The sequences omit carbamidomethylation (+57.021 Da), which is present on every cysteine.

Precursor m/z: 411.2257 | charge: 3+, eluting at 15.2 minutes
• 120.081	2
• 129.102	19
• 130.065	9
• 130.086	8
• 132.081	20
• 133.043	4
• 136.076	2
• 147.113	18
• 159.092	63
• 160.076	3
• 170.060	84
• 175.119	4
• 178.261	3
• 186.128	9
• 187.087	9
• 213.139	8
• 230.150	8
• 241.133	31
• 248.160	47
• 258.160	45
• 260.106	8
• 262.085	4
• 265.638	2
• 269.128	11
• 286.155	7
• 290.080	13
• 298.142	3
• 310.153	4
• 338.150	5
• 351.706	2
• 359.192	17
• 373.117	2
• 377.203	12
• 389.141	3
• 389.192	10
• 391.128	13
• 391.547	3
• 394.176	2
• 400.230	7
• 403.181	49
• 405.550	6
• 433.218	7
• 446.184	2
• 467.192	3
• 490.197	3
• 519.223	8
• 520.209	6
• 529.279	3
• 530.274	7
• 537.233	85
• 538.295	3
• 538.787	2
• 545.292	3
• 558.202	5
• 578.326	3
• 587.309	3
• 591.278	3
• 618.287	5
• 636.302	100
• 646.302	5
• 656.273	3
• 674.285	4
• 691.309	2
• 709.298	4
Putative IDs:
1. RFELRPGSGGR 90%
Molecular formula: C52H86N20O15 | Error: -2.3 ppm | Matched intensity: 7% | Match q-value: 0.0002 | Taxon: Mus musculus | Neutral mass: 1230.655 Da
Peak annotations:
* 175.119 = y1
* 530.274 = y6
* 265.638 = y6^2+
* 538.295 = y10^2+
* 359.192 = y10^3+
* 433.218 = b3
* 351.706 = b5^2+
* 400.230 = b6^2+
* 529.279 = b10^2+
* 405.550 = parent-NH3^3+
* 120.081 = immonium F

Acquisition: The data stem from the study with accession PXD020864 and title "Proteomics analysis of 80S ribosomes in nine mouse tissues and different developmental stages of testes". Source organism: Mus musculus. Sample conditions: material: liver; time: adult; extract: 80S ribosome (monosome) proteins. The proteins had been digested by trypsin. The instrument was Orbitrap Fusion Lumos, and the fragmentation method was HCD.